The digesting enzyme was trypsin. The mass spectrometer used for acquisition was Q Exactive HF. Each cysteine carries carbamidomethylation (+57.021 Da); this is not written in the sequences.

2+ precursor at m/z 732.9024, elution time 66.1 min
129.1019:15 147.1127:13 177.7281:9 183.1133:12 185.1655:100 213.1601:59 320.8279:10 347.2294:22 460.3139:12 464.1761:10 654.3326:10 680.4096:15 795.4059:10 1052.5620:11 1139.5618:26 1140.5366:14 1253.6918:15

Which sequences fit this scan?
VIISEQDGYLSIK
ID confidence: high

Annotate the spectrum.
m/z 147.1127: y_1 +K
m/z 347.2294: y_3 +SI
m/z 460.3139: y_4 +L
m/z 1139.5618: y_10
m/z 213.1601: b_2 +VI
m/z 129.1019: y_1-H2O
m/z 185.1655: a_2
m/z 464.1761: internal QDGY

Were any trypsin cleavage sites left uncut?
No missed sites.

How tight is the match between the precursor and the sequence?
The calculated value is m/z 732.9009, and the resulting error is +2.1 ppm.

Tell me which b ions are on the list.
b2.